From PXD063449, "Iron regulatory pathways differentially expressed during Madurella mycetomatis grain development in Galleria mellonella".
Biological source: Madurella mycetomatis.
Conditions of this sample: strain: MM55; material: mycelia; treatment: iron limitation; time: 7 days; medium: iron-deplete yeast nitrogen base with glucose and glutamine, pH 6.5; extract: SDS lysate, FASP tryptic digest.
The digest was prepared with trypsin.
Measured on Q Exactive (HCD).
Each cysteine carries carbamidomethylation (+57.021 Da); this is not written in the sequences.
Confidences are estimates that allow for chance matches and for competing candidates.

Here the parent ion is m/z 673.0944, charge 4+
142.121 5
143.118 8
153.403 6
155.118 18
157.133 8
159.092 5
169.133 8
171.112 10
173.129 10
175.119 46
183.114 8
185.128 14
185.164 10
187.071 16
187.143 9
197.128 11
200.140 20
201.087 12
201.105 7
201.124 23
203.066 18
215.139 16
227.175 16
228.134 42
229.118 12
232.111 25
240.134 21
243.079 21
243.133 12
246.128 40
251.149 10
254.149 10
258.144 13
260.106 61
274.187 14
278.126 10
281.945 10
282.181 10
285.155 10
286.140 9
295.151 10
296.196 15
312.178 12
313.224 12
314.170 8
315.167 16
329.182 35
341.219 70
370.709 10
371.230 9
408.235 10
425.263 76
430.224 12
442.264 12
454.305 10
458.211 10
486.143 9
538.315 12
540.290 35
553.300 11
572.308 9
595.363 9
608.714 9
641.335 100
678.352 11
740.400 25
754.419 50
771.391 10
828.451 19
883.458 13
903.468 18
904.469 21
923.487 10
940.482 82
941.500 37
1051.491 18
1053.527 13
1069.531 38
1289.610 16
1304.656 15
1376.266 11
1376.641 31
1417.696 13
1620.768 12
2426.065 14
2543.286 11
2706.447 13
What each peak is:
175.119 → y1 +R
312.178 → y2 +H
425.263 → y3 +L
540.290 → y4 +D
641.335 → y5 +T
754.419 → y6 +I
883.458 → y7 +E
940.482 → y8 +G
1069.531 → y9 +E
1289.610 → y11 +GY
1376.641 → y12 +S
260.106 → b2 +VC
295.151 → y2-17
408.235 → y3-17
232.111 → a2
240.134 → internal IGS-18
258.144 → internal IGS
314.170 → internal IAE
329.182 → internal GSIA
371.230 → internal ELK
442.264 → internal AELK
Call: VCIGSIAELKELSGYEGEITDLHR (99%)
Mods: only the fixed ones | Precursor error: +2.1 ppm | Bonds covered: 12 of 23 | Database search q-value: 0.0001 | From protein: Isoleucine--tRNA ligase, cytoplasmic (MMYC01_202023, A0A175WCW8) | Organism: Madurella mycetomatis | Observed mass: 2688.348 Da